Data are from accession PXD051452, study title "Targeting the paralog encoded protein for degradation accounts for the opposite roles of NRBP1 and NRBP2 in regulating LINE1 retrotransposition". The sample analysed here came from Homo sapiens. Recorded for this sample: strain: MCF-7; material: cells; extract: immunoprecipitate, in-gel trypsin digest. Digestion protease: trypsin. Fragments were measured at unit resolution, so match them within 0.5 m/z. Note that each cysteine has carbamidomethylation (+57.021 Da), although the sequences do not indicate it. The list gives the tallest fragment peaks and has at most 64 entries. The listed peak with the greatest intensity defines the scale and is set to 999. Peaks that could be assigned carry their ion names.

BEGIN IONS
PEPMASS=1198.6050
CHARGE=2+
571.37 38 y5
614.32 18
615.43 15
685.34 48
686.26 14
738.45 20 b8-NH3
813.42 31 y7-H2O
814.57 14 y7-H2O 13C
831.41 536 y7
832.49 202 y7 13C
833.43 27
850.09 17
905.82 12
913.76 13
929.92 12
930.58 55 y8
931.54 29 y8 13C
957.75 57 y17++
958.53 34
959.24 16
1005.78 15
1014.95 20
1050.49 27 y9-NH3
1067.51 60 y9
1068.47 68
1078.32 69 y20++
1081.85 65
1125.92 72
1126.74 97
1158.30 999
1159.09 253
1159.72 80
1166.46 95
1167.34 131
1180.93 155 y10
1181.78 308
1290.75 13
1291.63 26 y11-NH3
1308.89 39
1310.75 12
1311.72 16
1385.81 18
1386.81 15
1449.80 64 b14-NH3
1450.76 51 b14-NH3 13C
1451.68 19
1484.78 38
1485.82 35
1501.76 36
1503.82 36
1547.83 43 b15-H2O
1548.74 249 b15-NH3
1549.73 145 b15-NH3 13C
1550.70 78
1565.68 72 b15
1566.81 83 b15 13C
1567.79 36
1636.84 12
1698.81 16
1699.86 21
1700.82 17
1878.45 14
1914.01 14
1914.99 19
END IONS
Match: QIGAISQGM(ox)SVQLHVPYSEHAK
Est. probability: 90%
Mods: oxidation on M9 | Theoretical neutral mass: 2395.1954 Da | Precursor mass error: +0.0 ppm | Matched intensity: 41% | Cleavages seen: 7 of 21 | From protein: Nuclear receptor corepressor 2 (NCOR2, Q9Y618) | Residues: 1121-1142 | Residues whose order the peaks leave open: Q1-I2, G3-I5, S6-Q12, P16-Y17, S18-K22